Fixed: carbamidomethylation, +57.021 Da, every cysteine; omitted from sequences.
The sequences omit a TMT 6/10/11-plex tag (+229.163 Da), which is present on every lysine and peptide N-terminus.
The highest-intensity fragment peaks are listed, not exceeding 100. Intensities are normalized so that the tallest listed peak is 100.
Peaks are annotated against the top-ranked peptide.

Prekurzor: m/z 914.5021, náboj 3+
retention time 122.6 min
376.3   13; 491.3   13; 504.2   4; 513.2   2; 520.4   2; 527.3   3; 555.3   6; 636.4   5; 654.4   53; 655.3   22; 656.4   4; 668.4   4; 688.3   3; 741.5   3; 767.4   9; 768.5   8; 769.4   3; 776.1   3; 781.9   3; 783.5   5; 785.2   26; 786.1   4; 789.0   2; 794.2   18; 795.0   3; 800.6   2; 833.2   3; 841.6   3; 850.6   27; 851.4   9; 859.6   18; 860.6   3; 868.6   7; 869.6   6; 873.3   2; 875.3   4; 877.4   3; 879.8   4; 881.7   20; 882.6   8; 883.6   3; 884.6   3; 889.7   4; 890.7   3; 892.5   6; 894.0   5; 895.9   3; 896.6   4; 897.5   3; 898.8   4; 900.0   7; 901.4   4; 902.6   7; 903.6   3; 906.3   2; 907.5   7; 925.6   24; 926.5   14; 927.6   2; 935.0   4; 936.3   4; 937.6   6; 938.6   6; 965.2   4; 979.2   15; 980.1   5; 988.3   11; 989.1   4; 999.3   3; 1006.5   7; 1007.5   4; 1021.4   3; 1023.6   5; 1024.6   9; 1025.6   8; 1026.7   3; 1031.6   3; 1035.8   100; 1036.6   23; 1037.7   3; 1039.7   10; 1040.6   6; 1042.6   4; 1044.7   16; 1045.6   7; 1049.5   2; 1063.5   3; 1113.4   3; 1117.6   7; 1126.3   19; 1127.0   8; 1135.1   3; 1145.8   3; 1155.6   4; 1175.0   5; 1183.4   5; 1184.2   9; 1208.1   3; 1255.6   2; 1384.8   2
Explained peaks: 376.3 [y1 +K] | 491.3 [y2 +D] | 654.4 [y3 +Y] | 767.4 [y4 +L] | 925.6 [y6 +GT] | 1024.6 [y7 +V] | 1155.6 [y8 +M] | 527.3 [b3 +LLA] | 881.7 [b6 +QLL] | 1039.7 [b8 +GT] | 1384.8 [b11 +SEE] | 794.2 [b13++ +DS] | 859.6 [b14++ +M] | 988.3 [b17++ +VGT] | 1044.7 [b18++ +L] | 1126.3 [b19++ +Y] | 636.4 [y3-H2O] | 907.5 [y6-H2O] | 1006.5 [y7-H2O] | 785.2 [b13-H2O++] | 850.6 [b14-H2O++] | 1035.8 [b18-H2O++] | 979.2 [b17-H2O++ or y16-NH3++] | 655.3 [y3 13C] | 882.6 [b6 13C] | 926.5 [y6 13C] | 1040.6 [b8 13C]
Putative IDs:
  LLAQLLGTSEEDSMVGTLYDK (99%)
Mods: only the fixed ones; Calculated mass: 2740.4610 Da; Mass error: +8.5 ppm; Cleavages seen: 11 of 20; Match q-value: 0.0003; Protein match: MYG1 exonuclease (MYG1, Q9HB07); Location: 143-163; Organism: Homo sapiens; Precursor neutral mass: 2740.484 Da; Order taken from the database: L1-A3, Q4-L6, G7-T8, S9-E11, D12-S13, G16-T17

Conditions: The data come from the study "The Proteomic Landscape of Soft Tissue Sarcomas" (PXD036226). The analysed material came from Homo sapiens. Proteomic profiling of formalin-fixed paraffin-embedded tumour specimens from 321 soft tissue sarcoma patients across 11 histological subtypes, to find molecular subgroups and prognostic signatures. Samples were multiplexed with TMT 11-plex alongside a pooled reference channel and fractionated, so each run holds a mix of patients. Sample conditions: material: formalin-fixed paraffin-embedded tumour tissue; clinical group: soft tissue sarcoma; mixed: 10 sarcoma patient samples plus pooled reference; fraction: high-pH fraction 04. Proteolysis: trypsin. Which instrument and fragmentation? Orbitrap Fusion Lumos and CID. The fragment scans are low resolution (about ±0.5 m/z).